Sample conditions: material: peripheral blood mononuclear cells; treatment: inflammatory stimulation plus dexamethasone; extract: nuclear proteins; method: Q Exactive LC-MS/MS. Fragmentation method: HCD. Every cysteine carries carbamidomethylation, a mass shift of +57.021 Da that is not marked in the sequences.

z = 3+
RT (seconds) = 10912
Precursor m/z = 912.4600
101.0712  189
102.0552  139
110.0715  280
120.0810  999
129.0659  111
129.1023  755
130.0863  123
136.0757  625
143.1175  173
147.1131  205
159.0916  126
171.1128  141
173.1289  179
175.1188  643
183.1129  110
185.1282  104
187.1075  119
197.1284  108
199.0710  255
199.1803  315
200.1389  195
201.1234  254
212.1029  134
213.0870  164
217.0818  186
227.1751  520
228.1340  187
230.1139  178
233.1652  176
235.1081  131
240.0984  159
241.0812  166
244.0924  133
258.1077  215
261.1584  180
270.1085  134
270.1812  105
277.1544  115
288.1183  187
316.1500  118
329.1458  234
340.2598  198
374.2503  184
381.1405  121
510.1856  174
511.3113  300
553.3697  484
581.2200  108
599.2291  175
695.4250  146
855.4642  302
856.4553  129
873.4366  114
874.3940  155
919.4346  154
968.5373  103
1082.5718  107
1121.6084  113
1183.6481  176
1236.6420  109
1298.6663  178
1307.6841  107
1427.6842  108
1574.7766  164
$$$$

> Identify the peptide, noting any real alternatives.
- QEASEAYLVGLFEDTNLCAIHAKR (90%)

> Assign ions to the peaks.
120.0810 is imm. F | 175.1188 is y(1) | 136.0757 is imm. Y | 855.4642 is y(7) | 511.3113 is y(4) | 110.0715 is imm. H | 199.0710 is internal-SE-H2O | 329.1458 is b(3) | 258.1077 is b(2) | 200.1389 is internal-AK | 101.0712 is a(1) | 288.1183 is internal-EAS | 228.1340 is internal-NL | 217.0818 is internal-SE | 374.2503 is y(3) | 261.1584 is internal-LF | 230.1139 is a(2) | 1298.6663 is y(11) | 233.1652 is internal-LF-CO | 1183.6481 is y(10) | 599.2291 is b(6)-NH3 | 143.1175 is internal-GL-CO | 241.0812 is b(2)-NH3 | 1574.7766 is y(13) | 240.0984 is b(2)-H2O | 874.3940 is b(8)-H2O | 695.4250 is y(6) | 171.1128 is internal-GL | 102.0552 is imm. E | 270.1085 is internal-EAS-H2O | 235.1081 is internal-AY | 277.1544 is internal-YL | 1427.6842 is y(12) | 1082.5718 is y(9) | 270.1812 is internal-LVG | 185.1282 is internal-AI | 968.5373 is y(8)

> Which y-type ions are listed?
y1, y3, y4, y6, y7, y8, y9, y10, y11, y12 and y13.

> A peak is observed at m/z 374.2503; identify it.
m/z 374.2503: y(3), the last 3 residues (AKR), charge 1+.

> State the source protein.
Histone H3.3 (H3-3A, P84243), residues 94 to 117 (shared; other genes: 1).